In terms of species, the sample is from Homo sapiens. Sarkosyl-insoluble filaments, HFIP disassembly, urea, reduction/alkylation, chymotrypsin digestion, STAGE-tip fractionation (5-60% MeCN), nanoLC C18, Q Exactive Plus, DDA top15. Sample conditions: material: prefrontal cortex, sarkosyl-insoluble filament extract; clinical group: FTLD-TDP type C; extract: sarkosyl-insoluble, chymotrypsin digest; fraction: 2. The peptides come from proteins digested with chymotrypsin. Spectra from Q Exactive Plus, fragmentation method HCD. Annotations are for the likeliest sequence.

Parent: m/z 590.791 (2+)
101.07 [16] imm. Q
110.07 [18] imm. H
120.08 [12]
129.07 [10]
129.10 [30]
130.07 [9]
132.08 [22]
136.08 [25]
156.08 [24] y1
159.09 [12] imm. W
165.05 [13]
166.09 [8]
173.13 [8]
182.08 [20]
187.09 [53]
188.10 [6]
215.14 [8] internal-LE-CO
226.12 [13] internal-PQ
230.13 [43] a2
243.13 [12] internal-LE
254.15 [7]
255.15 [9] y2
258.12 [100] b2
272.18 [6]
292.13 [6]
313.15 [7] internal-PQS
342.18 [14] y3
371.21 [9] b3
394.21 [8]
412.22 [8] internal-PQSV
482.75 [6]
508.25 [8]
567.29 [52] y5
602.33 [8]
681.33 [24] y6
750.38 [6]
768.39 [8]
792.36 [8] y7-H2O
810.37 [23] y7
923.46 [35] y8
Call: AWLENPQSVH
P(correct): 0.99
Modified residues: none; Calculated mass: 1179.5673 Da; Intensity explained: 61%; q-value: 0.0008; Precursor neutral mass: 1179.567 Da; Residues the ladder does not order: A1-W2, P6-Q7